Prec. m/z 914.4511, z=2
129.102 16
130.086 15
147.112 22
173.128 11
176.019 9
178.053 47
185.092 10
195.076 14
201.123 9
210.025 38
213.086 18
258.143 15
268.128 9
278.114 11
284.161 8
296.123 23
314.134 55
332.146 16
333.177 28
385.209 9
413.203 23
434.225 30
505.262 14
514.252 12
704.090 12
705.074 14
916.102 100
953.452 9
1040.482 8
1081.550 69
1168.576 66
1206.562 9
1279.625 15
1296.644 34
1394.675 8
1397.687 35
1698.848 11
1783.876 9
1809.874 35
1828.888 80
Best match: TETVKQTQTSEVYDAK 90%
Mods: none | Calculated monoisotopic mass: 1826.8898 Da | Explained intensity: 25% | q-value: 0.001 | Source protein: Pericentriolar material 1 protein (Pcm1, Q9R0L6) | Organism: Mus musculus | Termini: one end was not made by the enzyme
Annotation: 129.102 y1-H2O; 130.086 y1-NH3; 147.112 y1; 201.123 y2-NH3; 213.086 b2-H2O; 314.134 b3-H2O; 332.146 b3; 333.177 y3; 413.203 b4-H2O; 1040.482 y9; 1397.687 y12

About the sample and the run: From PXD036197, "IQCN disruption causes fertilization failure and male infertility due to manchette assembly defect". Taxonomy: Mus musculus. Experimental condition: strain: C57BL/6J; material: testis; time: 8 weeks of age; extract: calmodulin immunoprecipitation eluate. enzyme=trypsin. The instrument used was Q Exactive HF. Multiply charged fragments may be listed at their singly charged m/z, since the data were charge-deconvoluted.